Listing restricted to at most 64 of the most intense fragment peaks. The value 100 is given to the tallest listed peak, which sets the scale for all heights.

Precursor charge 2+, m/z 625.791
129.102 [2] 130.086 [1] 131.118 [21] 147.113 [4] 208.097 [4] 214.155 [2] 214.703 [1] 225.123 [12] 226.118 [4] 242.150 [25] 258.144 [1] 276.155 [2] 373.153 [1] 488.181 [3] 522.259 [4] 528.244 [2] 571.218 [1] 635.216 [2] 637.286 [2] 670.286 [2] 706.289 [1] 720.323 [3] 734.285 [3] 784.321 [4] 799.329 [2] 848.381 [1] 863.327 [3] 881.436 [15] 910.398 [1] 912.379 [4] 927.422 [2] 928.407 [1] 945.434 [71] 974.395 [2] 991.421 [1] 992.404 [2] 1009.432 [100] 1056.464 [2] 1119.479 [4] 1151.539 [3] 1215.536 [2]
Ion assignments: 147.113 [y1 +K] | 276.155 [y2 +E] | 522.259 [y4 +M[+15.9949]V] | 637.286 [y5 +D] | 784.321 [y6 +M[+15.9949]] | 912.379 [y7 +Q] | 1009.432 [y8 +P] | 242.150 [b2 +IQ] | 129.102 [y1-H2O] | 130.086 [y1-NH3] | 258.144 [y2-H2O] | 720.323 [y6-CH4SO] | 848.381 [y7-CH4SO] | 945.434 [y8-CH4SO] | 991.421 [y8-H2O] | 992.404 [y8-NH3] | 1119.479 [y9-H2O] | 225.123 [b2-NH3] | 214.155 [a2] | 226.118 [int QP] | 373.153 [int PQM[+15.9949]] | 488.181 [int PQM[+15.9949]D] | 635.216 [int PQM[+15.9949]DM[+15.9949]] | 734.285 [int PQM[+15.9949]DM[+15.9949]V]
Ranking:
1) IQPQM[+15.9949]DM[+15.9949]VEK, almost certain
Intensity explained: 80%
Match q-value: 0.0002
Source protein: Ketosamine-3-kinase (FN3KRP, Q9HA64)
Species: Homo sapiens
Measured neutral mass: 1249.567 Da
Order not fixed by the main ion series: I1-Q2, M7-V8

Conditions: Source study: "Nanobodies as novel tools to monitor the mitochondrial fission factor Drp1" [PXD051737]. Sample from Homo sapiens. Sample conditions: strain: U2OS; material: cell lysate pull-down (bound fraction); extract: nanotrap immunoprecipitation. The protein sample was treated with trypsin for digestion. Data acquired on Q Exactive HF. Charge deconvolution was applied to those fragments whose charge was readable.